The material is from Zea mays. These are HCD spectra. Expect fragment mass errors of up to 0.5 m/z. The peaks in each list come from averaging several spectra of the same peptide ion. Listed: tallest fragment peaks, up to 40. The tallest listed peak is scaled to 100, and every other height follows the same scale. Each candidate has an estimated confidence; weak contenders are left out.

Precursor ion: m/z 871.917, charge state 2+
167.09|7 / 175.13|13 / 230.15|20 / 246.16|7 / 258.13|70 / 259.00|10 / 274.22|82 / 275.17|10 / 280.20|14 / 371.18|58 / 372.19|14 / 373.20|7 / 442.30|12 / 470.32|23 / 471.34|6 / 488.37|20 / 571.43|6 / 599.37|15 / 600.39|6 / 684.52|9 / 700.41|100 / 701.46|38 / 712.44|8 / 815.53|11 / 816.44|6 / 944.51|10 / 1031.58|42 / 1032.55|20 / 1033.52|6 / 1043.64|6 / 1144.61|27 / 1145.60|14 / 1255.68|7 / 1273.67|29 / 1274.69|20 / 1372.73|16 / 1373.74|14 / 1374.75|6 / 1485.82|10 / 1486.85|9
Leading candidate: PC[Carbamidomethyl]LVELSEDPDVDVR, very high
Modified residues: carbamidomethylation on C2
Calculated monoisotopic mass: 1741.8193 Da
Peak annotations:
167.09|7 = ? / 175.13|13 = y1 / 230.15|20 = a2 / 246.16|7 = ? / 258.13|70 = b2 / 259.00|10 = ? / 274.22|82 = y2 / 275.17|10 = ? / 280.20|14 = ? / 371.18|58 = b3 / 372.19|14 = b3 M+1 / 373.20|7 = ? / 442.30|12 = a4 / 470.32|23 = b4 / 471.34|6 = ? / 488.37|20 = y4 / 571.43|6 = a5 / 599.37|15 = b5 / 600.39|6 = b5 M+1 / 684.52|9 = a6 / 700.41|100 = y6 / 701.46|38 = y6 M+1 / 712.44|8 = b6 / 815.53|11 = y7 / 816.44|6 = y7 M+1 / 944.51|10 = y8 / 1031.58|42 = y9 / 1032.55|20 = y9 M+1 / 1033.52|6 = ? / 1043.64|6 = b9 / 1144.61|27 = y10 / 1145.60|14 = y10 M+1 / 1255.68|7 = ? / 1273.67|29 = y11 / 1274.69|20 = y11 M+1 / 1372.73|16 = y12 / 1373.74|14 = y12 M+1 / 1374.75|6 = ? / 1485.82|10 = y13 / 1486.85|9 = y13 M+1